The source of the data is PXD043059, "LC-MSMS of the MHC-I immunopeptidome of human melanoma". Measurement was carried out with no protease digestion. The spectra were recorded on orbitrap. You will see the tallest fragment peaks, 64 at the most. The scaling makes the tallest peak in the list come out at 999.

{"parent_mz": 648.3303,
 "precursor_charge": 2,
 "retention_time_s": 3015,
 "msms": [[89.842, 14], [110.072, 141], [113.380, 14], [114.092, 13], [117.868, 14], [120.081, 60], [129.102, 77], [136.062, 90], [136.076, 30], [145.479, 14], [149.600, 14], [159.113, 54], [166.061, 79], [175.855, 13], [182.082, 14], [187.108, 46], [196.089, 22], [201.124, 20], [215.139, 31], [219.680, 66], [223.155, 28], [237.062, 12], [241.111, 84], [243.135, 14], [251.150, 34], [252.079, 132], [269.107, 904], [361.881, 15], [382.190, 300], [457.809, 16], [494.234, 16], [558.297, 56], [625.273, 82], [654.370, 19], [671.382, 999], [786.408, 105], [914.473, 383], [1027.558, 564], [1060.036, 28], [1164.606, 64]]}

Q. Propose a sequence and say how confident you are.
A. MHIQDPASQRL (firm)

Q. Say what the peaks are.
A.
- y6, 671.382
- y7, 786.408
- y8, 914.473
- y9, 1027.558
- y10, 1164.606
- b2, 269.107
- b3, 382.190
- b5, 625.273
- y1-H2O, 114.092
- y6-NH3, 654.370
- a2, 241.111
- int. HI-CO, 223.155
- int. HI, 251.150
- int. HIQD, 494.234
- imm H, 110.072

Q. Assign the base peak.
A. m/z 671.382 is assigned as y6, that is, the last 6 residues (PASQRL), charge 1+.

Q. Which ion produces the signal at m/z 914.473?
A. m/z 914.473 is due to y8, that is, the last 8 residues (QDPASQRL), charge 1+.

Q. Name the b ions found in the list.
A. b2, b3 and b5.

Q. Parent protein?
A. NAD kinase (NADK, O95544), residues 88 to 98.